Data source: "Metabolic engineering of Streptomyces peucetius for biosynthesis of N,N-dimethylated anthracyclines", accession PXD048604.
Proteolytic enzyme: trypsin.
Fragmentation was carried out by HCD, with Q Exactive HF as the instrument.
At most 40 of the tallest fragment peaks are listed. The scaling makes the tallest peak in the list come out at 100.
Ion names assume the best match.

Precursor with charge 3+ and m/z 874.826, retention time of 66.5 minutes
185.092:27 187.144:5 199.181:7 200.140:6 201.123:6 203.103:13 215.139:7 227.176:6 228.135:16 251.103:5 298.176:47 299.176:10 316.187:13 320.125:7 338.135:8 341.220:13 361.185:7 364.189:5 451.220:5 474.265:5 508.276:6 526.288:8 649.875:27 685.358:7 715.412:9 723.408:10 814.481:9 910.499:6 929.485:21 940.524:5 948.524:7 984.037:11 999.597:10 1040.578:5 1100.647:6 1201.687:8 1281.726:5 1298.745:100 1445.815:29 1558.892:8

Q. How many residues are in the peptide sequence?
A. Number of residues: 24.

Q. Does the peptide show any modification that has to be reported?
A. No modification to report.

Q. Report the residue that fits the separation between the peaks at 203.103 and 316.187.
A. A residue mass of 113.084, that of leucine or isoleucine (L/I), matches the observed gap of 113.084.

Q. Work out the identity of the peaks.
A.
361.185 → y3
474.265 → y4
715.412 → y6
999.597 → y9
1100.647 → y10
1201.687 → y11
1298.745 → y12
649.875 → y12 2+
1445.815 → y13
723.408 → y13 2+
1558.892 → y14
948.524 → y17 2+
984.037 → y18 2+
1040.578 → y19 2+
203.103 → b2
316.187 → b3
1281.726 → y12-NH3
185.092 → b2-H2O
298.176 → b3-H2O
526.288 → b5-NH3
187.144 → int. TL-CO
199.181 → int. LL-CO
200.140 → int. LN-CO
215.139 → int. TL
227.176 → int. LL
228.135 → int. LN
251.103 → int. SY
320.125 → int. SSY-H2O
338.135 → int. SSY
341.220 → int. LLN
364.189 → int. SYL
451.220 → int. SSYL

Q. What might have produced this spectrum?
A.
1. TTLLNLASSYLFPTTGKVQILGER: 0.99